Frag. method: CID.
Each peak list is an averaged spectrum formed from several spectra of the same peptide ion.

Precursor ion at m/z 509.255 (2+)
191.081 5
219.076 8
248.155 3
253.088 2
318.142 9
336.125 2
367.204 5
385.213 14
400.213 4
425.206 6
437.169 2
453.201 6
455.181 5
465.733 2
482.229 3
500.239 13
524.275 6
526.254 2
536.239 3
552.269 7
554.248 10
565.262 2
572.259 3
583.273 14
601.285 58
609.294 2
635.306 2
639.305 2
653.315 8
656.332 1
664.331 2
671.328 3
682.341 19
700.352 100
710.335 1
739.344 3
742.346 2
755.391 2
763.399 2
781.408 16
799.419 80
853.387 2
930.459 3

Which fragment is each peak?
a2: 191.081
b2: 219.076
y2: 248.155
DH internal: 253.088
b3: 318.142
y3-H2O: 367.204
y3: 385.213
y7^2: 400.213
VTDH internal: 453.201
TDHT internal: 455.181
y8^2: 465.733
y4-H2O: 482.229
y4: 500.239
y5-H2O: 583.273
y5: 601.285
y6-H2O: 682.341
y6: 700.352
y7-H2O: 781.408
y7: 799.419
y8: 930.459

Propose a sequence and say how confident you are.
SMVVTDHTK (confidence 0.99)

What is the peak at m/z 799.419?
m/z 799.419 represents y7, namely the last 7 residues (VVTDHTK), charge 1+.

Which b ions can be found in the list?
b2 and b3.